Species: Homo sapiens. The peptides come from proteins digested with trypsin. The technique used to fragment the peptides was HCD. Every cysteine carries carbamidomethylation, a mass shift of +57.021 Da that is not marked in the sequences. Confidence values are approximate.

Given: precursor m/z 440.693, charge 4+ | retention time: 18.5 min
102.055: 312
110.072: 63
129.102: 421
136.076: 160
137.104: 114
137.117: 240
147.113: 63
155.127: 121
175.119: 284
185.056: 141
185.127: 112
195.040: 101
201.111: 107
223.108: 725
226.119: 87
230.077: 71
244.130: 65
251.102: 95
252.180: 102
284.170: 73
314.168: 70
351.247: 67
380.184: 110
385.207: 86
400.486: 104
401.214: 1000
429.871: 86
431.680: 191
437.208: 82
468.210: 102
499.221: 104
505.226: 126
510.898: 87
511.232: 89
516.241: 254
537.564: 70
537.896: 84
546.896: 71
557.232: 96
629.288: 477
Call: DNQDREENDKDPER
Probability: 99%
PTMs: none | Molecular formula: C67H106N24O32 | Bond coverage: 8 of 13 | Organism: Homo sapiens | Precursor neutral mass: 1758.743 Da | Order not shown by the fragments: D1-N2, R5-E7, D9-K10, P12-E13
Fragment annotation: 102.055 = imm E, 175.119 = y1, 201.111 = y3^2+, 230.077 = b2, 380.184 = y6^2+, 401.214 = y3, 429.871 = y10^3+, 437.208 = y7^2+, 468.210 = y11^3+, 510.898 = y12^3+, 511.232 = y12^3+ isotope, 516.241 = y4